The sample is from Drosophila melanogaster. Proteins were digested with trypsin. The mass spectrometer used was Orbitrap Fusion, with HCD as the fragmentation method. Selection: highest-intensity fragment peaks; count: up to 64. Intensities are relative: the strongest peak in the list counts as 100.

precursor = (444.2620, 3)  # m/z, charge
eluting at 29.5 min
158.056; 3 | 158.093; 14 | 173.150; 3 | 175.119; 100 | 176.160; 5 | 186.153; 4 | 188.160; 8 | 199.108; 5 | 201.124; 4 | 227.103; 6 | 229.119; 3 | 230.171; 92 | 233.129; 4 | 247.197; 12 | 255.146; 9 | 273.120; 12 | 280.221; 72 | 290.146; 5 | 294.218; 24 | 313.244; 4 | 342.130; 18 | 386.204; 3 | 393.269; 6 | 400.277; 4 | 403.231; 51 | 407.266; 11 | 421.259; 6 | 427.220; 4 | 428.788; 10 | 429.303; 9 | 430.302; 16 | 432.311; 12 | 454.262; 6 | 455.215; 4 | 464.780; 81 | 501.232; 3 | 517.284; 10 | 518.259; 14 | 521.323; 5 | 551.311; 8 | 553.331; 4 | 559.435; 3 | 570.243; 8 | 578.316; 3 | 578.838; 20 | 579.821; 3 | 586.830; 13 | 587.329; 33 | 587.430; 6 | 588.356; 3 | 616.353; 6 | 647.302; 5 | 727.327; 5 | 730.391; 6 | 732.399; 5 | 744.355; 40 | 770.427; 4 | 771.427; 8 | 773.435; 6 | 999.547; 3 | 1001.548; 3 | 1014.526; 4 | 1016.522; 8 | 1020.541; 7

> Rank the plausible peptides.
1. [+229.1629]-K[+229.1629]PEDLDR (very strong, 99%)

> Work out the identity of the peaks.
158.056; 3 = ? | 158.093; 14 = y1-NH3 | 173.150; 3 = ? | 175.119; 100 = y1 | 176.160; 5 = ? | 186.153; 4 = ? | 188.160; 8 = ? | 199.108; 5 = int PE-CO | 201.124; 4 = int DL-CO | 227.103; 6 = int PE | 229.119; 3 = int DL | 230.171; 92 = whole tag | 233.129; 4 = ? | 247.197; 12 = ? | 255.146; 9 = ? | 273.120; 12 = y2-NH3 | 280.221; 72 = ? | 290.146; 5 = y2 | 294.218; 24 = b1^2+ | 313.244; 4 = ? | 342.130; 18 = int PED | 386.204; 3 = y3-NH3 | 393.269; 6 = ? | 400.277; 4 = ? | 403.231; 51 = y3 | 407.266; 11 = b3^2+ | 421.259; 6 = ? | 427.220; 4 = ? | 428.788; 10 = ? | 429.303; 9 = ? | 430.302; 16 = ? | 432.311; 12 = ? | 454.262; 6 = ? | 455.215; 4 = int PEDL | 464.780; 81 = b4^2+ | 501.232; 3 = y4-NH3 | 517.284; 10 = ? | 518.259; 14 = y4 | 521.323; 5 = b5^2+ | 551.311; 8 = ? | 553.331; 4 = ? | 559.435; 3 = a1 | 570.243; 8 = int PEDLD | 578.316; 3 = ? | 578.838; 20 = b6^2+ | 579.821; 3 = ? | 586.830; 13 = ? | 587.329; 33 = ? | 587.430; 6 = b1 | 588.356; 3 = ? | 616.353; 6 = ? | 647.302; 5 = y5 | 727.327; 5 = y6-NH3 | 730.391; 6 = ? | 732.399; 5 = ? | 744.355; 40 = y6 | 770.427; 4 = ? | 771.427; 8 = ? | 773.435; 6 = ? | 999.547; 3 = ? | 1001.548; 3 = ? | 1014.526; 4 = ? | 1016.522; 8 = ? | 1020.541; 7 = ?

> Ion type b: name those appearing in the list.
b1, b3, b4, b5 and b6.

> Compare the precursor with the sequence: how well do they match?
The error is -1.2 ppm, given a calculated m/z of 444.2625.

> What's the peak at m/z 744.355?
The signal at m/z 744.355 is annotated y6: the last 6 residues (PEDLDR), charge 1+.